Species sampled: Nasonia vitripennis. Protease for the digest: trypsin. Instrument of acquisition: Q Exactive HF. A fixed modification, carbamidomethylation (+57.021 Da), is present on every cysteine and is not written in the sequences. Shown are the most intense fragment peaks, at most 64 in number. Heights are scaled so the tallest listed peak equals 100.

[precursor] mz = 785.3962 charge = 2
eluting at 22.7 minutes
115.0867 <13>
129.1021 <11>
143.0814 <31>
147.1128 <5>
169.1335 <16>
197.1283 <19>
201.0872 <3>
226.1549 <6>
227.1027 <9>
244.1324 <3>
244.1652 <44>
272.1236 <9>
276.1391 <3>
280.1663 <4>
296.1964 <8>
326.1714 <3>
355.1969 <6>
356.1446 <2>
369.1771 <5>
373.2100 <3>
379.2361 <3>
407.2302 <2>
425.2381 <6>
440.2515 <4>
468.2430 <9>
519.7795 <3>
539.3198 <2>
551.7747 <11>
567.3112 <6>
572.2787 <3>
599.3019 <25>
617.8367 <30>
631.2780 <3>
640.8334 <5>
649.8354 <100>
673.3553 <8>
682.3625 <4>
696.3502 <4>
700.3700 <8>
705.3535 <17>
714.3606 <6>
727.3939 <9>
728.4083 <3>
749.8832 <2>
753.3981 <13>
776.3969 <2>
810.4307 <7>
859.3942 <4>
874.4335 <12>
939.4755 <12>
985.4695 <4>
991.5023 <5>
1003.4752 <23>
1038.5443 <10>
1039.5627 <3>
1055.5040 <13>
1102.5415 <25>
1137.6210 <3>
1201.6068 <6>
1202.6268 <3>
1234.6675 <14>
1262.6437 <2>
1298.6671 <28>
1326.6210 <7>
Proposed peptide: AAEPVVEM[+15.9949]KPEEPK [0.99]
Mods: oxidation on M8
Theoretical neutral mass: 1568.7756 Da
Mass error: +1.4 ppm
Bonds covered: 12 of 13
Protein: Uncharacterized protein (A0A7M7IMA8)
Location: 427-440
Order not shown by the fragments: P10-E11
Identified fragments:
147.11 → y(1)
244.17 → y(2)
373.21 → y(3)
599.30 → y(5)
727.39 → y(6)
874.43 → y(7)
1003.48 → y(8)
1102.54 → y(9)
551.77 → y(9)++
1201.61 → y(10)
1298.67 → y(11)
649.84 → y(11)++
714.36 → y(12)++
749.88 → y(13)++
143.08 → b(2)
272.12 → b(3)
369.18 → b(4)
468.24 → b(5)
567.31 → b(6)
696.35 → b(7)
1326.62 → b(12)
129.10 → y(1)-H2O
226.15 → y(2)-H2O
355.20 → y(3)-H2O
810.43 → y(7)-CH4SO
939.48 → y(8)-CH4SO
985.47 → y(8)-H2O
1038.54 → y(9)-CH4SO
519.78 → y(9)-CH4SO++
1234.67 → y(11)-CH4SO
617.84 → y(11)-CH4SO++
640.83 → y(11)-H2O++
682.36 → y(12)-CH4SO++
705.35 → y(12)-H2O++
115.09 → a(2)
244.13 → a(3)
440.25 → a(5)
539.32 → a(6)
753.40 → p-CH4SO++
776.40 → p-H2O++
169.13 → internal-PV-CO
197.13 → internal-PV
201.09 → internal-AE
227.10 → internal-EP
276.14 → internal-M[+15.9949]K
296.20 → internal-PVV
326.17 → internal-EPV
356.14 → internal-PEE
425.24 → internal-EPVV
700.37 → internal-PVVEM[+15.9949]K